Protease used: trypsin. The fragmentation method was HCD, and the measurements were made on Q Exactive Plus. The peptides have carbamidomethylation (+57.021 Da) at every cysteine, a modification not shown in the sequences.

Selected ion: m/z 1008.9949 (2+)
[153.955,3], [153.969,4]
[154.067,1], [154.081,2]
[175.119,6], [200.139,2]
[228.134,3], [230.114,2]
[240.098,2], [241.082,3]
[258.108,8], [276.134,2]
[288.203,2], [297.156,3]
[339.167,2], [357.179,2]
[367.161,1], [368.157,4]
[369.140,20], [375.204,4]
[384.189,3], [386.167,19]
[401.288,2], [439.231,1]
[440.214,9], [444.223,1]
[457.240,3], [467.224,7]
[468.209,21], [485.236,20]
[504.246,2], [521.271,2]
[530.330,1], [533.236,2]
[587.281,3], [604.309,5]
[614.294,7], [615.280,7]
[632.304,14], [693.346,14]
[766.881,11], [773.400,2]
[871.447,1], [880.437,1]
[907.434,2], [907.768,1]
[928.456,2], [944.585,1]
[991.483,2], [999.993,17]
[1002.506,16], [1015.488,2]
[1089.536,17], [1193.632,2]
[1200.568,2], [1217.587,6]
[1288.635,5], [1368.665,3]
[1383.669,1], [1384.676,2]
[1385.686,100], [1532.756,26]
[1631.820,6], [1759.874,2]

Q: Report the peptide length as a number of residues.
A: Residue count: 17.

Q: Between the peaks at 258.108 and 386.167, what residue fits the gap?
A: The residue matching the gap of 128.059 is glutamine (Q), residue mass 128.059.

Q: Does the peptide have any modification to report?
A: None to report.

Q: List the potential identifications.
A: QEQVFPAQSPCSQELIR 0.99

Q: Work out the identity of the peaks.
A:
175.119	y1
200.139	int. QV-CO
228.134	int. QV
230.114	a2
240.098	b2-H2O
241.082	b2-NH3
258.108	b2
288.203	y2
297.156	int. PAQ
339.167	int. EQV-H2O
357.179	int. EQV
368.157	b3-H2O
369.140	b3-NH3
375.204	int. QVF
384.189	int. PAQS
386.167	b3
401.288	y3
444.223	int. FPAQ
457.240	a4
467.224	b4-H2O
468.209	b4-NH3
485.236	b4
504.246	int. EQVF
530.330	y4
604.309	a5
614.294	b5-H2O
615.280	b5-NH3
632.304	b5
693.346	y12++
766.881	y13++
871.447	y15-H2O++
880.437	y15++
928.456	b8
999.993	prec-H2O++
1002.506	y8
1015.488	b9
1089.536	y9
1200.568	y10-NH3
1217.587	y10
1288.635	y11
1368.665	y12-NH3
1385.686	y12
1532.756	y13
1631.820	y14
1759.874	y15

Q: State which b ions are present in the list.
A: b2, b3, b4, b5, b8 and b9.

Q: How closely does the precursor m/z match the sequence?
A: Calc. m/z 1008.9940, error +0.9 ppm.

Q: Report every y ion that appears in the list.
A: y1, y2, y3, y4, y8, y9, y10, y11, y12, y13, y14 and y15.